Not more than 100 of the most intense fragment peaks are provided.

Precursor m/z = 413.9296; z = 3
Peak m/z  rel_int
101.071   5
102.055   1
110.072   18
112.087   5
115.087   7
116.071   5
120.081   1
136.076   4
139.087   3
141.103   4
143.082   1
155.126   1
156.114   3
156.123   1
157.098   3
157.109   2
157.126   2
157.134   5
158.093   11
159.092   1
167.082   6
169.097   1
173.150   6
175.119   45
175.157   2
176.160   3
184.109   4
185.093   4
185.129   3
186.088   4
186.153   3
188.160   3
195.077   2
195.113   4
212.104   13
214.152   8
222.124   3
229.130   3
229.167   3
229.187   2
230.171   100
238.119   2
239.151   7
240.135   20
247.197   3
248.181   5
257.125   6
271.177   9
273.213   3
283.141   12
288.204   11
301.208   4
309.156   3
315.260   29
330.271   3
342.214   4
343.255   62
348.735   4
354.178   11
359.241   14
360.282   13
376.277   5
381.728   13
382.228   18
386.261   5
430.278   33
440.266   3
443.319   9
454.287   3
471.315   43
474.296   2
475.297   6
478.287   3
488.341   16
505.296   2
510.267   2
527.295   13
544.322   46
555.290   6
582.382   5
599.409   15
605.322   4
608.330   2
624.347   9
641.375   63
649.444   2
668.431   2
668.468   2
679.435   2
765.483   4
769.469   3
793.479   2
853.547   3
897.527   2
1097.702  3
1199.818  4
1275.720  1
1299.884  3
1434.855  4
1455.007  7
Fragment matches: 175.119 y1 +R, 288.204 y2 +I, 359.241 y3 +A, 430.278 y4 +A, 544.322 y5 +N, 641.375 y6 +P, 599.409 b3 +LQK(+229.16), 348.735 b4++ +P, 157.109 y1-H2O, 158.093 y1-NH3, 271.177 y2-NH3, 342.214 y3-NH3, 527.295 y5-NH3, 624.347 y6-NH3, 582.382 b3-NH3, 679.435 b4-NH3, 793.479 b5-NH3, 257.125 internal NAA, 283.141 internal PNA, 354.178 internal PNAA, 101.071 immonium Q, 112.087 immonium R-NH3, 230.171 whole tag
Candidates: {"LQK(+229.16)PNAAIR": "high, 99%"}
Mods: a TMT 6/10/11-plex tag on K3
Chemical formula: C52[13C]4H99N16[15N]O14
Mass error: +0.6 ppm
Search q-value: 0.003
Order not shown by the fragments: L1-K3

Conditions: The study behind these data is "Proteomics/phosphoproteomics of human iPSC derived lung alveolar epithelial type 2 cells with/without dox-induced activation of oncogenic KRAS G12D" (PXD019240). Sample origin: Homo sapiens. Recorded for this sample: strain: iPSC line with NKX2-1 GFP and SFTPC tdTomato reporters; material: iPSC-derived alveolar epithelial type 2 cells; genotype: doxycycline-inducible KRAS G12D in AAVS1; extract: whole proteome; tmt mix: doxycycline vs vehicle. The peptides come from proteins digested with trypsin. Note that the instrument was Q Exactive HF-X. The peak lists were processed by MaxQuant, which moves fragments of known charge to their 1+ m/z.